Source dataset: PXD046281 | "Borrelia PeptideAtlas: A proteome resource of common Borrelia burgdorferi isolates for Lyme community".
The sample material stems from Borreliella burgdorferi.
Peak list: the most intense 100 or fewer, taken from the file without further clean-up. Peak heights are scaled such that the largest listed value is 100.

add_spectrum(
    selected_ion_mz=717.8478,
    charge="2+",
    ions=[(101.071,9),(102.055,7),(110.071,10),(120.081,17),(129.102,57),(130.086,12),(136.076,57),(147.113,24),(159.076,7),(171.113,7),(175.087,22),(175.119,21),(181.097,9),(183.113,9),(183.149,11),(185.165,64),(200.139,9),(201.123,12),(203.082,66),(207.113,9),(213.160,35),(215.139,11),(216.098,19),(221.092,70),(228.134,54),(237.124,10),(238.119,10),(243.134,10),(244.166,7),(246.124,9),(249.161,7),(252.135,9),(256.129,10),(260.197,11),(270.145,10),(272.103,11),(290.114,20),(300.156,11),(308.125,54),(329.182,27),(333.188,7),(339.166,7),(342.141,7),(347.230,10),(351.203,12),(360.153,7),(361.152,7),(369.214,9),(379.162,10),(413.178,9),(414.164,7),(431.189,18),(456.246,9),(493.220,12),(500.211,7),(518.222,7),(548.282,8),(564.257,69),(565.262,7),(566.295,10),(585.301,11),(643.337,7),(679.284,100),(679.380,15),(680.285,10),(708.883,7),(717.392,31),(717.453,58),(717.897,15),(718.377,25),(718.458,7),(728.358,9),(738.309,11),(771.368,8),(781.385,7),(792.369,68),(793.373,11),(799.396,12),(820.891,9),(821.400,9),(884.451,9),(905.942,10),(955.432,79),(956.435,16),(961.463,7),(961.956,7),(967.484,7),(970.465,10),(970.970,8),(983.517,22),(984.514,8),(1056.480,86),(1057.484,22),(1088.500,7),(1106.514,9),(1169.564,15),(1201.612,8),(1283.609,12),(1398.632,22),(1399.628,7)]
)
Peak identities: 221.092 [y1 +W[+15.9949]], 308.125 [y2 +S], 379.162 [y3 +A], 738.309 [y7], 1106.514 [y11], 228.134 [b2 +IN], 329.182 [b3 +T], 203.082 [y1-18], 290.114 [y2-18], 361.152 [y3-18], 1088.500 [y11-18], 566.295 [b6-18], 679.380 [b7-18], 200.139 [a2], 101.071 [imm Q]
Putative peptide: INTPASLSGSQASW[+15.9949] (confidence 99%)
Formula: C61H95N17O23 | Precursor mass error: +1.7 ppm | Bond coverage: 6 of 13 | Precursor neutral mass: 1433.681 Da | Order taken from the database: I1-N2, P4-L7, S8-Q11